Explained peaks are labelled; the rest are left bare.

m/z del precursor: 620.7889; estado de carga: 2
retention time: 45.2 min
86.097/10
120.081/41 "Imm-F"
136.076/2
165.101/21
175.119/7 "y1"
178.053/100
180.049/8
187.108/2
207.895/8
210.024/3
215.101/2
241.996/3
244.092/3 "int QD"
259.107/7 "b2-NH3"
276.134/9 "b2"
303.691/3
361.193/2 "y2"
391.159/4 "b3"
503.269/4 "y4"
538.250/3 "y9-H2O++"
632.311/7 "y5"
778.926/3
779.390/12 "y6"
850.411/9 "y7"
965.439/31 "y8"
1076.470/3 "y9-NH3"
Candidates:
1. FQDAFEAAWR, 99%
Calculated mass: 1239.5673 Da
Precursor mass error: -3.2 ppm
Bonds covered: 7 of 9
Protein: Glutamate dehydrogenase (RAM_35035, A0A9R0UC81)
Protein positions: 672-681
Measured neutral mass: 1239.563 Da
Order not shown by the fragments: F1-Q2

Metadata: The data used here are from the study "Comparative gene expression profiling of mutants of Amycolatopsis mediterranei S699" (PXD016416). Sample origin: Amycolatopsis mediterranei S699. Experimental condition: material: cells. For digestion, trypsin was used. The spectra were recorded on Q Exactive.